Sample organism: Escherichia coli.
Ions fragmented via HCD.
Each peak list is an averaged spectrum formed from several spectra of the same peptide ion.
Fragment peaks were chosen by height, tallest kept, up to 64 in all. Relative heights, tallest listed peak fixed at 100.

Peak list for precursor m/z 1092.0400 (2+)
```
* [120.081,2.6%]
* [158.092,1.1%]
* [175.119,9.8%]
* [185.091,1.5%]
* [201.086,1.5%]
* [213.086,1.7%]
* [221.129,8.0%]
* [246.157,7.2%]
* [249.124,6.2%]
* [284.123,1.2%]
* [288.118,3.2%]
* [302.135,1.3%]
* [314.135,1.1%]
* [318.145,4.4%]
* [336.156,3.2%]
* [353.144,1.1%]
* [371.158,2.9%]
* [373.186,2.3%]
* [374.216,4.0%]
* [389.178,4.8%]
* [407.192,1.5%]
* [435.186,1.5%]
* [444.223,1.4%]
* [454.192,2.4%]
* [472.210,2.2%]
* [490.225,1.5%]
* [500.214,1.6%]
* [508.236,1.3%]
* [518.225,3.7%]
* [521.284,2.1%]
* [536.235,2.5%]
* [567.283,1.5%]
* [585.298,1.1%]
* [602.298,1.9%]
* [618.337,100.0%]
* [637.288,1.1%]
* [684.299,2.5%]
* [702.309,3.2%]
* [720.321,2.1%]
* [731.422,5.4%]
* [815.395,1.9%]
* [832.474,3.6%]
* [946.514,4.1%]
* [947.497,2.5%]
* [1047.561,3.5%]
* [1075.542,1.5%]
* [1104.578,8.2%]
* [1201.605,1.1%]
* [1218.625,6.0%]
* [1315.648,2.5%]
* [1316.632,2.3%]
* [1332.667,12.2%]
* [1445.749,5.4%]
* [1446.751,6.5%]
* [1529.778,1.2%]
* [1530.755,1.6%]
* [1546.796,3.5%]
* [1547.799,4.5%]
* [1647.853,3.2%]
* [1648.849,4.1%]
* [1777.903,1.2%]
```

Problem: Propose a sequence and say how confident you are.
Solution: TFSAETTLNNGTNTIPFQAR (very high)

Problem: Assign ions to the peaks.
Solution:
y1 175.12
y2 246.16
y3 374.22
y4 521.28
y5 618.34
y6 731.42
y7 832.47
y8 946.51
y9 1047.56
y10 1104.58
y11 1218.63
y12 1332.67
y13 1445.75
y14 1546.80
y15 1647.85
b2 249.12
b3 336.16
b4 407.19
b5 536.24
b6 637.29
y1-NH3 158.09
y11-NH3 1201.61
y12-NH3 1315.65
y14-NH3 1529.78
b3-H2O 318.15
b4-H2O 389.18
b5-H2O 518.23
b7-H2O 720.32
a2 221.13
a5 508.24
internal-AE 201.09
internal-AET-H2O 284.12
internal-SAE 288.12
internal-AET 302.14
internal-PFQ 373.19
internal-FSAE 435.19
internal-PFQA 444.22
Imm-F 120.08
y12-NH3 iso1 1316.63
y13 iso1 1446.75
y14 iso1 1547.80
y15 iso1 1648.85